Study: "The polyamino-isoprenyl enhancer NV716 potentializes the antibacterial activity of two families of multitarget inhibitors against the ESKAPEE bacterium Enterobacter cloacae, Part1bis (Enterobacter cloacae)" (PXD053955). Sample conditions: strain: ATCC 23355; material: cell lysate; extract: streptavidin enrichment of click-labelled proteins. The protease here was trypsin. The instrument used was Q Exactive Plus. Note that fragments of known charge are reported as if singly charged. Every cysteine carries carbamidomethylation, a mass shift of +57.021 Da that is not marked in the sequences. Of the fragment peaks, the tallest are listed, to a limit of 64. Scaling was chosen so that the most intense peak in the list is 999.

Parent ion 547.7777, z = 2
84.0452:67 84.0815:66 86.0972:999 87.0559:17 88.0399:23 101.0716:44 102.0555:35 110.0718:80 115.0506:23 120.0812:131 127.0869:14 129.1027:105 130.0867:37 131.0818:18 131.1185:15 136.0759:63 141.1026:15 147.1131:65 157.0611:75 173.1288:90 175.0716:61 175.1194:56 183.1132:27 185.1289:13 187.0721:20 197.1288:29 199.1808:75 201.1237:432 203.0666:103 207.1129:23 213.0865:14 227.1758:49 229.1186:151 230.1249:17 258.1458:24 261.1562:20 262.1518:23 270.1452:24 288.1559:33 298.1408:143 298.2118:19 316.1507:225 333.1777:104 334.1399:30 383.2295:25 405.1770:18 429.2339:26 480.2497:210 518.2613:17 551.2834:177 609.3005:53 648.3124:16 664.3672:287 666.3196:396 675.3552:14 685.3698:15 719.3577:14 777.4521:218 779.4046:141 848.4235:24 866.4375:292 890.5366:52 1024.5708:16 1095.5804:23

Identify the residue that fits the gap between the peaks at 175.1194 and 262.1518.
Delta = 87.0324; match: serine (S) (residue mass 87.0320).

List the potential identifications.
* DLSLGEFASR, high, 99%

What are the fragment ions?
175.12	y1
262.15	y2
609.30	y5
666.32	y6
779.40	y7
866.44	y8
229.12	b2
316.15	b3
429.23	b4
648.31	y6-H2O
848.42	y8-H2O
298.14	b3-H2O
88.04	a1
201.12	a2
288.16	a3
187.07	int(GE)
258.15	int(SLG)
334.14	int(GEF)
405.18	int(GEFA)
84.05	imm. E-H2O
86.10	imm. L/I
102.06	imm. E
120.08	imm. F